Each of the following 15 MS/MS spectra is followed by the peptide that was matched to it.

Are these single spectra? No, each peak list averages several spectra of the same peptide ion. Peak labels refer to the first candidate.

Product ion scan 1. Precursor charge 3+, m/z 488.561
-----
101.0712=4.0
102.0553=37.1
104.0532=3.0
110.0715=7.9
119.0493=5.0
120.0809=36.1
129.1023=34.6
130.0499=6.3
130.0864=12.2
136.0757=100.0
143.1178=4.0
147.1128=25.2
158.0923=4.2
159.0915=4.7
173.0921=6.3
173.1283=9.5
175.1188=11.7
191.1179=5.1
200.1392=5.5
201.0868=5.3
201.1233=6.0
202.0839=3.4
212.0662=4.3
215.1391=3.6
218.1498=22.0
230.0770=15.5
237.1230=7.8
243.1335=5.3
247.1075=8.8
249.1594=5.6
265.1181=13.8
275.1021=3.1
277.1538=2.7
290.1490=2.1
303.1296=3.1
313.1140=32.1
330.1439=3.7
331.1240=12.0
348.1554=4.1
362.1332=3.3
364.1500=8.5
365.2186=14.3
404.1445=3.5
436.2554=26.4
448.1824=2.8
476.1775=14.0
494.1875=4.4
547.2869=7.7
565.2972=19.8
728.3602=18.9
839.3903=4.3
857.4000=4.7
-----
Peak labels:
102.06 Imm-E
120.08 Imm-F
129.10 y1-H2O
130.09 y1-NH3
136.08 Imm-Y
147.11 y1
173.09 int. EA-CO
200.14 y2-H2O
201.09 int. EA
201.12 y2-NH3
202.08 a2
212.07 b2-H2O
215.14 int. LE-CO
218.15 y2
230.08 b2
237.12 int. TY-CO
243.13 int. LE
247.11 int. TY-H2O
249.16 int. YL-CO
265.12 int. TY
277.15 int. YL
290.15 int. AFA
303.13 a3
313.11 b3-H2O
330.14 int. EAF-H2O
331.12 b3
348.16 int. EAF
364.15 int. YEA
365.22 y3
436.26 y4
476.18 b4-H2O
494.19 b4
547.29 y5-H2O
565.30 y5
728.36 y6
839.39 y7-H2O
857.40 y7
Rank 1: NDTYLEYEAFAK
P(correct): 99%
Formula: C67H94N14O23 | Monoisotopic mass: 1462.6616 Da | Protein match: Nucleoside-specific channel-forming protein Tsx (tsx, P0A927) | Protein positions: 55-66 | Taxon: Escherichia coli

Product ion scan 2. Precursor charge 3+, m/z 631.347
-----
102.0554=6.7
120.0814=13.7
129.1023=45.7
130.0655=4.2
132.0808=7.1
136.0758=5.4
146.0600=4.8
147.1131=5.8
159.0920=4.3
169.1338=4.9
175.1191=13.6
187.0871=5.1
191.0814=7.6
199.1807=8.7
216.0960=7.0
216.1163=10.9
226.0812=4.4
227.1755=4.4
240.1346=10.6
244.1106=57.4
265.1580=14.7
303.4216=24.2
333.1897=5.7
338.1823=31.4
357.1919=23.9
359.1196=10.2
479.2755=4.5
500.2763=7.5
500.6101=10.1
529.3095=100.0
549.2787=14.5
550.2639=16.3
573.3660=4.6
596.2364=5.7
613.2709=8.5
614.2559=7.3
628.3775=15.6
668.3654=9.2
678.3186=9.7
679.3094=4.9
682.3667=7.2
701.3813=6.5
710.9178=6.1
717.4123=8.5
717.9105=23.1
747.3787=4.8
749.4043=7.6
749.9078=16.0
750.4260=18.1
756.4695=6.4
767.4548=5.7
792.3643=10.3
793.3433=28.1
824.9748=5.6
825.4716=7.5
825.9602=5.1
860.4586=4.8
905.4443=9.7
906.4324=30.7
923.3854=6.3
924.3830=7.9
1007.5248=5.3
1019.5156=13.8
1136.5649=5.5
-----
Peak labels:
102.06 Imm-E
120.08 Imm-F
175.12 y1
216.10 a2
226.08 b2-H2O
265.16 y5++
333.19 y3
359.12 b3
529.31 y5
628.38 y6
682.37 b11++
710.92 y12++
756.47 y7
767.45 y13++
824.97 y14++
825.47 y14++ isotope
825.96 y14++ 2nd isotope
860.46 b7
1007.52 b8
1136.56 b9
Rank 1: NEDIKFLFEKVPVGTR
P(correct): 99%
Formula: C87H138N22O25 | Monoisotopic mass: 1891.0203 Da | Protein match: Probable L,D-transpeptidase YbiS (ybiS, P0AAX8) | Protein positions: 215-230 | Taxon: Escherichia coli

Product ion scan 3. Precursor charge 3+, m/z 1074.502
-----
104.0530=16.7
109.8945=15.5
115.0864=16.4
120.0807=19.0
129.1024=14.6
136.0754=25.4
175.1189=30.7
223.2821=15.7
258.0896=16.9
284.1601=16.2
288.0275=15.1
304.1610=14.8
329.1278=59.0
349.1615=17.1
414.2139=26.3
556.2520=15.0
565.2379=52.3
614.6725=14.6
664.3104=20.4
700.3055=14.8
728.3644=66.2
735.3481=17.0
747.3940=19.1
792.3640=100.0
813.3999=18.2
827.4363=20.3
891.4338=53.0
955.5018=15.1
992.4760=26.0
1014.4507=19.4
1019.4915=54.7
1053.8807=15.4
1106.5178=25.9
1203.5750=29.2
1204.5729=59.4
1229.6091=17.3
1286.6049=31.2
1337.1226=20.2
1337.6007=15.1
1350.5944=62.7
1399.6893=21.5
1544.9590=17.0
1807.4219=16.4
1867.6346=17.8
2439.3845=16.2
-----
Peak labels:
104.05 Imm-M
175.12 y1
258.09 int. PC[Carbamidomethyl]
304.16 y2
329.13 int. PC[Carbamidomethyl]A
349.16 b3
414.21 int. NWI
556.25 int. PC[Carbamidomethyl]AIN
565.24 y4
664.31 y5
728.36 y7-CH4SO
735.35 y6
792.36 y7
827.44 y8-CH4SO
891.43 y8
955.50 y10-CH4SO
1019.49 y10
1106.52 y11
1203.58 b11
1286.60 y13-CH4SO
1350.59 y13
1399.69 y14-CH4SO
Rank 1: NPHPNWIVGGMPC[Carbamidomethyl]AINIDESGAVGAVNM[Oxidation]ER
P(correct): 90%
Formula: C136H213N41O44S3 | Monoisotopic mass: 3220.4852 Da | Protein match: Hydrogenase-1 large chain (hyaB, P0ACD8) | Protein positions: 227-256 | Taxon: Escherichia coli

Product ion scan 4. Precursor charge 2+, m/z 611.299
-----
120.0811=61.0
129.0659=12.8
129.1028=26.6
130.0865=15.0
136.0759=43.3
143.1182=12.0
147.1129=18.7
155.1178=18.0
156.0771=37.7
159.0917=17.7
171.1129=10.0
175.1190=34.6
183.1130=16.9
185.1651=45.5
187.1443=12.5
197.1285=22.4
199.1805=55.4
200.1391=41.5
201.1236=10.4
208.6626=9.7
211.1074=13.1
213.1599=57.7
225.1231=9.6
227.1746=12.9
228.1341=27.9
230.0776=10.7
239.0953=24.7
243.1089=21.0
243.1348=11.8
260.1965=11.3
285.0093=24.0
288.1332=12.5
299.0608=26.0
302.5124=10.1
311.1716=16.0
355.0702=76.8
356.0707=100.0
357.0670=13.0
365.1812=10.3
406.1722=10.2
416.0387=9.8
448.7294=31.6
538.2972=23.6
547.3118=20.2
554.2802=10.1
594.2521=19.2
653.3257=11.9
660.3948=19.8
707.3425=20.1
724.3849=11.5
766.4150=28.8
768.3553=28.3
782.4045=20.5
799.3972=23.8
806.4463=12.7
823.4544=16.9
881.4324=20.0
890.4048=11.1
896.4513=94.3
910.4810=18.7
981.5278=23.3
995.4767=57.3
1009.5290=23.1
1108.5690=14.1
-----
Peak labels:
136.08 Imm-Y
156.08 y1
159.09 Imm-W
200.14 a2
211.11 b2-NH3
228.13 b2
243.11 y2
311.17 b3-H2O
406.17 y3
554.28 y9++
594.25 y5
707.34 y6
799.40 b7-NH3
Rank 1: NLTWITSYSH
P(correct): 99%
Formula: C56H80N14O17 | Monoisotopic mass: 1220.5826 Da | Protein match: Uncharacterized sulfatase YdeN (ydeN, P77318) | Protein positions: 436-445 | Taxon: Escherichia coli

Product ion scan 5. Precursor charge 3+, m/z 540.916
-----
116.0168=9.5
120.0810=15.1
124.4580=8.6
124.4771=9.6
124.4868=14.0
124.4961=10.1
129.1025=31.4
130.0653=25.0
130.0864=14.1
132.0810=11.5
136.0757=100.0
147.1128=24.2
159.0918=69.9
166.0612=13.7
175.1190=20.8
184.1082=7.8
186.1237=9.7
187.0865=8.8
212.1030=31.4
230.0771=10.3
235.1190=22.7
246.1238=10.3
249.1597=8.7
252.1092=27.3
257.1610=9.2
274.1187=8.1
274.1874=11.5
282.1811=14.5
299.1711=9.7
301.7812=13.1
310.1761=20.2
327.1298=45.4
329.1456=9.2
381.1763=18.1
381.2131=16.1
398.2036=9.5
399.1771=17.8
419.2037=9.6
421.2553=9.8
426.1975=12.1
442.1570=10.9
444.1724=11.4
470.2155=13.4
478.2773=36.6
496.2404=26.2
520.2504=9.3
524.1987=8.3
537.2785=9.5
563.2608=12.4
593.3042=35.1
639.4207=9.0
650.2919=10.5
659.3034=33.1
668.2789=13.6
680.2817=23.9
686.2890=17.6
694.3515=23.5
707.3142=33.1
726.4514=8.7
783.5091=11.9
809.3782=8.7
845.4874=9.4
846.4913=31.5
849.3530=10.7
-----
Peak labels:
120.08 Imm-F
129.10 y1-H2O
130.09 y1-NH3
136.08 Imm-Y
147.11 y1
252.11 b2
310.18 y2
381.21 y3
399.18 b3
470.22 b4
496.24 y4
659.30 y5
668.28 b6-H2O
686.29 b6
849.35 b7
Rank 1: NHFASEYIYN[Deamidated]AYK
P(correct): 99%
Formula: C76H101N17O23 | Monoisotopic mass: 1619.7256 Da | Protein match: Bifunctional aldehyde-alcohol dehydrogenase AdhE (adhE, P0A9Q7) | Protein positions: 69-81 | Taxon: Escherichia coli

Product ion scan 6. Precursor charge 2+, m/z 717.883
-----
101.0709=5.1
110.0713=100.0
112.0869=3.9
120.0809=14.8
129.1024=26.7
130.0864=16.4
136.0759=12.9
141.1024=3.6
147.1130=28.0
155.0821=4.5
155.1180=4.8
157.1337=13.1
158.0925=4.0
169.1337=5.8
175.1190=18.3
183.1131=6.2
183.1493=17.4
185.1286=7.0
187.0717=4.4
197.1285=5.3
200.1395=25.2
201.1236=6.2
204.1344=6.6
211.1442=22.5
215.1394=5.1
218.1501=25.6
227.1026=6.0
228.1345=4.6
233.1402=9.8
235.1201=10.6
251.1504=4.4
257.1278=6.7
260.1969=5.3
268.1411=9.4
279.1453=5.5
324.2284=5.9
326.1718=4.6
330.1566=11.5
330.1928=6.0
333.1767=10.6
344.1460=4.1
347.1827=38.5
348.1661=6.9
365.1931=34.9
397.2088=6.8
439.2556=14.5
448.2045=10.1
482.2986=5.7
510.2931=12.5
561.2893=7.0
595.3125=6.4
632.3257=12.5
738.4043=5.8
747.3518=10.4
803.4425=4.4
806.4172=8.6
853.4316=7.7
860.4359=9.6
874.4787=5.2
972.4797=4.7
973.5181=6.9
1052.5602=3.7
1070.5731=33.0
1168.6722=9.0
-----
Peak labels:
110.07 Imm-H
129.10 y1-H2O
130.09 y1-NH3
147.11 y1
157.13 int. AL-CO
183.15 int. PL-CO
185.13 int. AL
187.07 int. DA
200.14 a2
201.12 y2-NH3
211.14 int. PL
218.15 y2
228.13 b2
235.12 int. HP
251.15 int. IH
324.23 int. PLI
333.18 y3
344.15 int. LDD
347.18 b3-H2O
348.17 b3-NH3
365.19 b3
439.26 int. PLID
448.20 y4
510.29 int. PLIDA
561.29 y5
595.31 y11-H2O++
632.33 y6
747.35 y7
803.44 b7
860.44 y8
874.48 b8
973.52 y9
1052.56 y10-H2O
1070.57 y10
Rank 1: NIHPLIDALDDAK
P(correct): 99%
Formula: C63H103N17O21 | Monoisotopic mass: 1433.7514 Da | Protein match: Aconitate hydratase B (acnB, P36683) | Protein positions: 98-110 | Taxon: Escherichia coli

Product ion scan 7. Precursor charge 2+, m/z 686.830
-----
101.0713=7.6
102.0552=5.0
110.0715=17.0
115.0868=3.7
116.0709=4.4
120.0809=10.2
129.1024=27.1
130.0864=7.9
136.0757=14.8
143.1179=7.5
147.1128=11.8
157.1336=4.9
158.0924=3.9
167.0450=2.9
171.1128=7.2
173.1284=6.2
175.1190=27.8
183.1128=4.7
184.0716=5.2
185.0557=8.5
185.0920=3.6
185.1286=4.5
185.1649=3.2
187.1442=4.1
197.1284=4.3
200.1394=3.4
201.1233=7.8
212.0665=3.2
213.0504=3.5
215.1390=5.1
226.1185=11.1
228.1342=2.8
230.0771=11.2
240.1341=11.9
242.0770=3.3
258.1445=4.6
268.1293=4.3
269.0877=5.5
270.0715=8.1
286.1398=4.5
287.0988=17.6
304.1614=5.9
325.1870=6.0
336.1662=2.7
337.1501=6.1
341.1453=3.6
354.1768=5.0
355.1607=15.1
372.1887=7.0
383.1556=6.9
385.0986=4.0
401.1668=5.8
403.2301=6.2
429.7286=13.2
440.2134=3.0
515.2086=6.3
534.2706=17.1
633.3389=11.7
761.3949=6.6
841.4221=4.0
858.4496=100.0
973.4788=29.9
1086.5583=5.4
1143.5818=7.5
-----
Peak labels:
101.07 Imm-Q
102.06 Imm-E
143.12 int. GI-CO
158.09 y1-NH3
171.11 int. GI
175.12 y1
200.14 int. QV-CO
212.07 b2-H2O
213.05 b2-NH3
226.12 int. PQ
228.13 int. QV
230.08 b2
269.09 b3-H2O
270.07 b3-NH3
286.14 int. N[Deamidated]GI
287.10 b3
304.16 y2
325.19 int. PQV
341.15 int. DPQ
383.16 b4-NH3
401.17 int. N[Deamidated]GID
403.23 y3
429.73 y7++
440.21 int. DPQV
515.21 b5
534.27 y4
633.34 y5
761.39 y6
841.42 y7-NH3
858.45 y7
973.48 y8
1086.56 y9
1143.58 y10
Rank 1: NN[Deamidated]GIDPQVMVER
P(correct): 95%
Other candidates: N[Deamidated]NGIDPQVMVER [5%]
Formula: C56H93N17O21S | Monoisotopic mass: 1371.6453 Da | Protein match: Leucine--tRNA ligase (leuS, P07813) | Protein positions: 625-636 | Taxon: Escherichia coli

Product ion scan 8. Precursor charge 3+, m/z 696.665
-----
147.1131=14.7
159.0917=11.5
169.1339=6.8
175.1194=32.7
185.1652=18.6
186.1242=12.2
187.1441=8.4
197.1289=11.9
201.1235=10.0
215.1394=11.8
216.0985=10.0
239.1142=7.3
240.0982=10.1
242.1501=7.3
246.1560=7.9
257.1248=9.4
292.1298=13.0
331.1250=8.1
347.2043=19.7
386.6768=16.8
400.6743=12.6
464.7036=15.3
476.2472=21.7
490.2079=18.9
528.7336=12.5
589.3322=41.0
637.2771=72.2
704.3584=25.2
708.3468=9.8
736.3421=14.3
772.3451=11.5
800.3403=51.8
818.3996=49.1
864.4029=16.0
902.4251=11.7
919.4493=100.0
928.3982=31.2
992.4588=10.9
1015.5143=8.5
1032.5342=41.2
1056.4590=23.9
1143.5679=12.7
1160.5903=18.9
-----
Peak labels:
175.12 y1
187.14 int. LT-CO
197.13 int. LT-H2O
215.14 int. LT
216.10 int. TN
242.15 int. QL
246.16 y2
257.12 int. QQ
292.13 int. YQ
331.13 int. TND
347.20 y3
400.67 b6++
464.70 b7++
476.25 y4
490.21 b4
528.73 b8++
589.33 y5
637.28 b5
704.36 y6
736.34 b6-CH4SO
772.35 a6
800.34 b6
818.40 y7
864.40 b7-CH4SO
902.43 y8-NH3
919.45 y8
928.40 b7
992.46 b8-CH4SO
1015.51 y9-NH3
1032.53 y9
1056.46 b8
1143.57 y10-NH3
1160.59 y10
Rank 1: M[Oxidation]RGEFYQQLTNDLETAR
P(correct): 99%
Formula: C88H138N26O31S | Monoisotopic mass: 2086.9742 Da | Protein match: 2-amino-3-ketobutyrate coenzyme A ligase (kbl, P0AB77) | Protein positions: 1-17 | Taxon: Escherichia coli

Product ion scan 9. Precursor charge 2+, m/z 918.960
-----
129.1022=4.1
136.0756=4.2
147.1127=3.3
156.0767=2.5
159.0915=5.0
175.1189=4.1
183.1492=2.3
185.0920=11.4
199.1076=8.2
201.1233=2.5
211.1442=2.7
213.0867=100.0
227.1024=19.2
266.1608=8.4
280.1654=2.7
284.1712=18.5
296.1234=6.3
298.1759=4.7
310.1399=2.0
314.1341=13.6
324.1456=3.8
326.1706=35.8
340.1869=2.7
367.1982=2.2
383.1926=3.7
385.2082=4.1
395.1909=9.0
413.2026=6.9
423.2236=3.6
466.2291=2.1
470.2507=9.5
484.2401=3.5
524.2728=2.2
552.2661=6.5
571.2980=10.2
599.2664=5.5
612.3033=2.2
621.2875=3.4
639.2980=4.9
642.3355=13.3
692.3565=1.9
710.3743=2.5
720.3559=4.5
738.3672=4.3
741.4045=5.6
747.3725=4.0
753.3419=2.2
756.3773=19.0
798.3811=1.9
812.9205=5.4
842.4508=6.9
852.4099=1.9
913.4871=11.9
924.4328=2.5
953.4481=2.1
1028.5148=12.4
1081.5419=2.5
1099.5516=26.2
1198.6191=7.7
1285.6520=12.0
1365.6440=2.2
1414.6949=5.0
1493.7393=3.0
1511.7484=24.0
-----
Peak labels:
129.10 y1-H2O
147.11 y1
159.09 Imm-W
183.15 int. LP-CO
185.09 a2
199.11 int. PE-CO
201.12 int. TV
211.14 int. LP
213.09 b2
227.10 int. PE
266.16 y2-H2O
284.17 y2
296.12 int. PES-H2O
298.18 a3
314.13 int. PES
324.15 int. WH
326.17 b3
340.19 int. LPE
413.20 int. PESV
423.22 b4
470.25 y3
484.24 int. PESVA
524.27 a5
552.27 b5
571.30 y4
599.27 int. PESVAD
621.29 b6-H2O
639.30 b6
642.34 y5
710.37 a7
720.36 b7-H2O
738.37 b7
741.40 y6
747.37 y14-H2O++
756.38 y14++
812.92 y15++
842.45 y7
913.49 y8
924.43 b9
1028.51 y9
1081.54 y10-H2O
1099.55 y10
1198.62 y11
1285.65 y12
1414.69 y13
1493.74 y14-H2O
1511.75 y14
Rank 1: PDLPESVADATVATWHK
P(correct): 99%
Formula: C82H125N21O27 | Monoisotopic mass: 1835.9054 Da | Protein match: Dihydrolipoyllysine-residue succinyltransferase component of 2-oxoglutarate dehydrogenase complex (sucB, P0AFG6) | Protein positions: 9-25 | Taxon: Escherichia coli

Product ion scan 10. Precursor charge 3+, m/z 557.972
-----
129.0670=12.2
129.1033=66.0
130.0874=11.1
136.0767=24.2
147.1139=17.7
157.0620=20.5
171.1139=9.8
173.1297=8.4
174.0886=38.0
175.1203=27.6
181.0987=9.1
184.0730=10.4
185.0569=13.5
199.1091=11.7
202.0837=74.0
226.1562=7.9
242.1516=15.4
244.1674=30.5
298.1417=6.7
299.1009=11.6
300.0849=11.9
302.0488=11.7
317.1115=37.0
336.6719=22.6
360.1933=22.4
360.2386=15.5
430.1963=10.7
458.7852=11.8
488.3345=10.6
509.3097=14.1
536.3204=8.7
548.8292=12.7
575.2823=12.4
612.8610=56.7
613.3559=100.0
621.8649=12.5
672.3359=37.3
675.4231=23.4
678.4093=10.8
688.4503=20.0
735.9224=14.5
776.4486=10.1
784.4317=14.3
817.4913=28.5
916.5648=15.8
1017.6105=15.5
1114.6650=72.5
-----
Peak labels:
171.11 int. PT-CO
174.09 a2
175.12 y1
181.10 int. PT-H2O
184.07 b2-H2O
185.06 b2-NH3
199.11 int. PT
202.08 b2
242.15 int. IQ
299.10 b3-H2O
300.08 b3-NH3
317.11 b3
360.24 y3
430.20 b4
458.79 y8++
488.33 y4
509.31 y9++
548.83 y10-H2O++
612.86 y11-H2O++
613.36 y11-NH3++
621.86 y11++
678.41 y12++
688.45 y6
735.92 y13++
817.49 y7
916.56 y8
1017.61 y9
1114.67 y10
Rank 1: NSDIQPTVESLKGKR
P(correct): 99%
Formula: C70H122N22O25 | Monoisotopic mass: 1670.8951 Da | Protein match: Histidine-binding periplasmic protein (hisJ, P0AEU0) | Protein positions: 121-135 | Taxon: Escherichia coli

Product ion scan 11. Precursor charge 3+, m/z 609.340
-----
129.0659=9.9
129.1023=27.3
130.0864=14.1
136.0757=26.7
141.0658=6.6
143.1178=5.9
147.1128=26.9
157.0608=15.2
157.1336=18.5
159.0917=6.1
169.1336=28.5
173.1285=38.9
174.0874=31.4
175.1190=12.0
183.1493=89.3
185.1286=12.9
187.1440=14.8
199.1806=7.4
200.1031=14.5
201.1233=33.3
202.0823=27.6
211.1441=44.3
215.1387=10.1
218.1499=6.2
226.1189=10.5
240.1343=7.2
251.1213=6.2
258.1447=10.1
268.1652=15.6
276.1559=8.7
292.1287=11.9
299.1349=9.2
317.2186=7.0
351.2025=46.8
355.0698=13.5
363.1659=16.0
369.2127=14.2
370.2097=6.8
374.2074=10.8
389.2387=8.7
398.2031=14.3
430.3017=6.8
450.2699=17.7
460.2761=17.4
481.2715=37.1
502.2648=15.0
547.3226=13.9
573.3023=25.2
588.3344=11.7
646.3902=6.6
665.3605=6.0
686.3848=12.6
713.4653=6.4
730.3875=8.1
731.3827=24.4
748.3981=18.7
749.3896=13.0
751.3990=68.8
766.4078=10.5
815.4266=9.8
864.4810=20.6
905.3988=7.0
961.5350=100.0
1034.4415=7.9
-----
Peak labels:
129.10 y1-H2O
130.09 y1-NH3
136.08 Imm-Y
147.11 y1
174.09 a2
202.08 b2
258.14 y2-H2O
268.17 int. PIG
276.16 y2
299.13 b3
363.17 int. YQA
369.21 int. PIGT
370.21 a4
374.21 int. PIY
389.24 y3
398.20 b4
460.28 y4
481.27 y8++
502.26 int. PIYQ
573.30 int. PIYQA
588.33 y5
665.36 b7
686.38 int. PIYQAL
748.40 b8-H2O
749.39 b8-NH3
751.40 y6
766.41 b8
864.48 y7
961.54 y8
Rank 1: NSPVPIGTVPIYQALEK
P(correct): 99%
Formula: C84H136N20O25 | Monoisotopic mass: 1824.9985 Da | Protein match: Phosphomethylpyrimidine synthase (thiC, P30136) | Protein positions: 286-302 | Taxon: Escherichia coli

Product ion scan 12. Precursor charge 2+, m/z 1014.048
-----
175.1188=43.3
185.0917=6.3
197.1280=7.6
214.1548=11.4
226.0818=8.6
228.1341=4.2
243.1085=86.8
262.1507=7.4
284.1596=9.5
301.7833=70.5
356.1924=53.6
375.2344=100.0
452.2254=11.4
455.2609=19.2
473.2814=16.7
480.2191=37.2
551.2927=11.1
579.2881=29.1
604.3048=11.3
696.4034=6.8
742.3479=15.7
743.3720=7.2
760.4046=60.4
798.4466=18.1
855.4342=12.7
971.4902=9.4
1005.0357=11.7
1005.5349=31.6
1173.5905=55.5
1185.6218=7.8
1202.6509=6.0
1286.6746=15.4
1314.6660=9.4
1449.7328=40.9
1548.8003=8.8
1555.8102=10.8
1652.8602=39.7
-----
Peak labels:
175.12 y1
226.08 b2-NH3
228.13 int. VQ
243.11 b2
262.15 y2
356.19 b3
375.23 y3
455.26 b4
604.30 y5
696.40 b6
743.37 y6-NH3
760.40 y6
971.49 y8-NH3
1005.04 parent-H2O++
1005.53 parent-NH3++
1185.62 y10-NH3
1202.65 y10
1314.67 y11-NH3
1555.81 y13-NH3
1652.86 b14
Rank 1: NQIVQLETILDRNDISR
P(correct): 99%
Formula: C85H147N27O30 | Monoisotopic mass: 2026.0807 Da | Protein match: Protein YciE (yciE, P21363) | Protein positions: 51-67 | Taxon: Escherichia coli

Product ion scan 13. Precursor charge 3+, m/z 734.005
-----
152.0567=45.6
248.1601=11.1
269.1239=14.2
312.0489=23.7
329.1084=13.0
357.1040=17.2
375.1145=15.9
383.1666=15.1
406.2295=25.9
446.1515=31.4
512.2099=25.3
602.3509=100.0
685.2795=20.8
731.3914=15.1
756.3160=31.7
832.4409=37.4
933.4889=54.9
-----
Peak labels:
248.16 y2
269.12 int. PGN
357.10 b4-H2O
375.11 b4
383.17 int. PGNN
406.23 y4
446.15 b5
512.21 int. PGNNE
602.35 y6
685.28 b8
731.39 y7
756.32 b9
832.44 y8
933.49 y9
Rank 1: N[Deamidated]SGDAPAAAPGNNETTEPVGTTK
P(correct): 90%
Formula: C89H142N26O39 | Monoisotopic mass: 2198.9927 Da | Protein match: Intermembrane phospholipid transport system binding protein MlaD (mlaD, P64604) | Protein positions: 161-183 | Taxon: Escherichia coli

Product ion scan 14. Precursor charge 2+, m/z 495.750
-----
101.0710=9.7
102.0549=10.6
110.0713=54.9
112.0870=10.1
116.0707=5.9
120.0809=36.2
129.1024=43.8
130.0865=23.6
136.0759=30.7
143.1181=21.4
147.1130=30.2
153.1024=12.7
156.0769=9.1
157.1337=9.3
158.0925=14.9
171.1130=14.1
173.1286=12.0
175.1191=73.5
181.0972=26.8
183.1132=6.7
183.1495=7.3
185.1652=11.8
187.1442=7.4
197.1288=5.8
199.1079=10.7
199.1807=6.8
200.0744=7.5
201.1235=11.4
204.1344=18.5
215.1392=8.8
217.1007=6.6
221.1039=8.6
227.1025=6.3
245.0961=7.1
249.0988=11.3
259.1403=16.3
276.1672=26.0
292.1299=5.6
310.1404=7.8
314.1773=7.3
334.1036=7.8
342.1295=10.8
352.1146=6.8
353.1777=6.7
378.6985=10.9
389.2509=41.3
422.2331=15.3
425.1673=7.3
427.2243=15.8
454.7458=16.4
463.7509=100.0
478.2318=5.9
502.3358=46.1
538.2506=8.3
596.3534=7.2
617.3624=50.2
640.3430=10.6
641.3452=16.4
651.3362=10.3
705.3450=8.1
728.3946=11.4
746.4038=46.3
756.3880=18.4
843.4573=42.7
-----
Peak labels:
102.05 Imm-E
112.09 Imm-R-NH3
158.09 y1-NH3
175.12 y1
181.10 b2-CH4SO
217.10 a2
245.10 b2
259.14 y2-NH3
276.17 y2
310.14 b3-CH4SO
342.13 int. PED
389.25 y3
422.23 y7++
425.17 b4-CH4SO
463.75 parent-CH4SO++
502.34 y4
538.25 b5-CH4SO
617.36 y5
651.34 b6-CH4SO
728.39 y6-H2O
746.40 y6
843.46 y7
Rank 1: M[Oxidation]PEDLLTR
P(correct): 99%
Formula: C41H71N11O15S | Monoisotopic mass: 989.4852 Da | Protein match: Probable ATP-dependent transporter SufC (sufC, P77499) | Protein positions: 133-140 | Taxon: Escherichia coli

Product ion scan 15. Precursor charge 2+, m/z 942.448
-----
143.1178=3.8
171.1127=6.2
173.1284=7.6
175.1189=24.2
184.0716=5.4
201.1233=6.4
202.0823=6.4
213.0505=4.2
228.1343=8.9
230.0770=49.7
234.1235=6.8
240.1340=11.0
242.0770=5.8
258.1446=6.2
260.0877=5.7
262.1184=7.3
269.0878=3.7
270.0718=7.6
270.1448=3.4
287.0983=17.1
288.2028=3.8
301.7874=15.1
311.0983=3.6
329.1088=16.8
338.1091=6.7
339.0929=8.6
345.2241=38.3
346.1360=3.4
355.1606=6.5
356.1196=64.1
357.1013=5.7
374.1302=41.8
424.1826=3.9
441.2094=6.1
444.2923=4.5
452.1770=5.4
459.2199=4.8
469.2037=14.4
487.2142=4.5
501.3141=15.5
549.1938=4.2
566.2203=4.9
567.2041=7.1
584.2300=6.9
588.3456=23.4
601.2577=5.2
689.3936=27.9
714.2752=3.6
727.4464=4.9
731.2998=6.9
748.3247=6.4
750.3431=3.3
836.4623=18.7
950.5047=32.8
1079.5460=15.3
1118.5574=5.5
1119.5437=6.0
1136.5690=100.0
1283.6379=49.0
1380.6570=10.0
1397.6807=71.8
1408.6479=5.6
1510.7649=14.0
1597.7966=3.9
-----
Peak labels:
143.12 int. GL-CO
171.11 int. GL
173.13 int. SI-CO
175.12 y1
201.12 int. SI
202.08 a2
213.05 b2-NH3
228.13 int. IN
230.08 b2
234.12 int. NF-CO
240.13 int. GSI-H2O
242.08 int. DGS-H2O
258.14 int. GSI
260.09 int. DGS
262.12 int. NF
269.09 b3-H2O
270.07 b3-NH3
287.10 b3
288.20 y2
345.22 y3
346.14 a4
356.12 b4-H2O
357.10 b4-NH3
374.13 b4
444.29 y4
459.22 a5
469.20 b5-H2O
487.21 b5
501.31 y5
584.23 b6-NH3
588.35 y6
601.26 b6
689.39 y7
731.30 b7-NH3
748.32 b7
836.46 y8
950.50 y9
1079.55 y10
1118.56 y11-H2O
1119.54 y11-NH3
1136.57 y11
1283.64 y12
1380.66 y13-NH3
1397.68 y13
1510.76 y14
1597.80 y15
Rank 1: NDGSINFGENFTSGVGLR
P(correct): 99%
Formula: C80H122N24O29 | Monoisotopic mass: 1882.8810 Da | Protein match: Putative lipopolysaccharide biosynthesis O-acetyl transferase WbbJ (wbbJ, P37750) | Protein positions: 42-59 | Taxon: Escherichia coli

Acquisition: Biological source: Escherichia coli. Fragmentation mode: HCD.